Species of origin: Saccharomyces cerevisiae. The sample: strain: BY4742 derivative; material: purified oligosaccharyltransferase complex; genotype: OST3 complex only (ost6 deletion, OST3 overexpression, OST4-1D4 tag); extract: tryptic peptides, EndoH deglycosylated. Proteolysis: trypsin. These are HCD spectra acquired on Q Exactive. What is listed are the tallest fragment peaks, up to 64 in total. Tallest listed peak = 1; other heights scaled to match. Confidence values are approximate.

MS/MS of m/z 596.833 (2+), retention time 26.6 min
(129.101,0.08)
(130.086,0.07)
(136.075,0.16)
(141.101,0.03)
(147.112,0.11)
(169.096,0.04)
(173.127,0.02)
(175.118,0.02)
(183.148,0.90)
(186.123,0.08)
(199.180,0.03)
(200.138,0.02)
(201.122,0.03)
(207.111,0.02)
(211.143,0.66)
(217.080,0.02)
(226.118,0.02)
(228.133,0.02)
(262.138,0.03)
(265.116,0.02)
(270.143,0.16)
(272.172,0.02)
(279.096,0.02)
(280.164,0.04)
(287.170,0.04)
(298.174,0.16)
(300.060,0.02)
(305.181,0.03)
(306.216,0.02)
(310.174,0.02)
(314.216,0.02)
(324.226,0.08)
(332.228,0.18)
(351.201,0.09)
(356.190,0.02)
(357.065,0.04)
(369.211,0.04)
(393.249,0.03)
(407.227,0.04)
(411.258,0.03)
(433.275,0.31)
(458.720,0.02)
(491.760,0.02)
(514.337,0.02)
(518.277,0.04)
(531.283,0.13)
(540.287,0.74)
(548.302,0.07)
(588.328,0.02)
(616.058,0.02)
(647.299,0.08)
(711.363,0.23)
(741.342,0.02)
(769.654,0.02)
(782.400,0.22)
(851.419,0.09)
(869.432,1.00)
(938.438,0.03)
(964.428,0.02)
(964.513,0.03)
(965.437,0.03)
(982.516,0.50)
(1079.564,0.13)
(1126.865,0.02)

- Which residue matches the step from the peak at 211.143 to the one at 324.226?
  Between the peaks lies a gap of 113.083, matching leucine or isoleucine (L/I), for which the residue mass is 113.084.

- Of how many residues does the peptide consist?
  Residues: 10.

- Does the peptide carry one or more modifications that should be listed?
  Yes, specifically carbamidomethylation on K9.

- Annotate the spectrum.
    147.112 y1
  332.228 y2
  433.275 y3
  548.302 y4
  711.363 y5
  782.400 y6
  869.432 y7
  982.516 y8
  491.760 y8(2+)
  1079.564 y9
  540.287 y9(2+)
  211.143 b2
  324.226 b3
  411.258 b4
  129.101 y1-18
  130.086 y1-17
  314.216 y2-18
  851.419 y7-18
  964.513 y8-18
  306.216 b3-18
  393.249 b4-18
  183.148 a2
  173.127 internal-LS-28
  201.122 internal-LS
  217.080 internal-DT
  279.096 internal-YD
  280.164 internal-PLS-18
  287.170 internal-TK(cam)
  298.174 internal-PLS
  369.211 internal-PLSA
  647.299 internal-PLSAYD
  136.075 imm Y

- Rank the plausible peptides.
  LPLSAYDTK(cam)K
Chance of being right: 90%
Next best: n/a